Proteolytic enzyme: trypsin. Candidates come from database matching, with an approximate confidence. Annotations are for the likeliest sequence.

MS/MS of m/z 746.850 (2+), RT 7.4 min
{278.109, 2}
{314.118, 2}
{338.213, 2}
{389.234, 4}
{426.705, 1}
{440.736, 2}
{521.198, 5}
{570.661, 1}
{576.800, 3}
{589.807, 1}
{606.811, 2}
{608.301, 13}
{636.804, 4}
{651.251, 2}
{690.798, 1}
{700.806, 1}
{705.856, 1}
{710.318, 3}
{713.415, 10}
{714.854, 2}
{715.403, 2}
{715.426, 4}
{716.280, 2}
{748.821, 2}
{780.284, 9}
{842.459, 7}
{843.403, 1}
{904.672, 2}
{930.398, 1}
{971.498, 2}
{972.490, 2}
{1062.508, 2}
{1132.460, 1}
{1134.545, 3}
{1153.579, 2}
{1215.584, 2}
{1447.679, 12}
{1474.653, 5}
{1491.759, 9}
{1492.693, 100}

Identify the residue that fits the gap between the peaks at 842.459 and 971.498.
The difference is 129.039, which corresponds to glutamate (E), residue mass 129.043.

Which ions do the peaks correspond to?
389.234 is y(3), 713.415 is y(6), 842.459 is y(7), 971.498 is y(8), 1215.584 is y(10), 608.301 is y(10)^2, 636.804 is y(11)^2, 278.109 is b(2), 651.251 is b(5), 780.284 is b(6), 716.280 is b(6)-CH4SO, 714.854 is prec-CH4SO^2, 1492.693 is prec

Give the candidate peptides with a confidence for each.
(cam)-YGPM(ox)EEPQVIEK
Certainty: 85%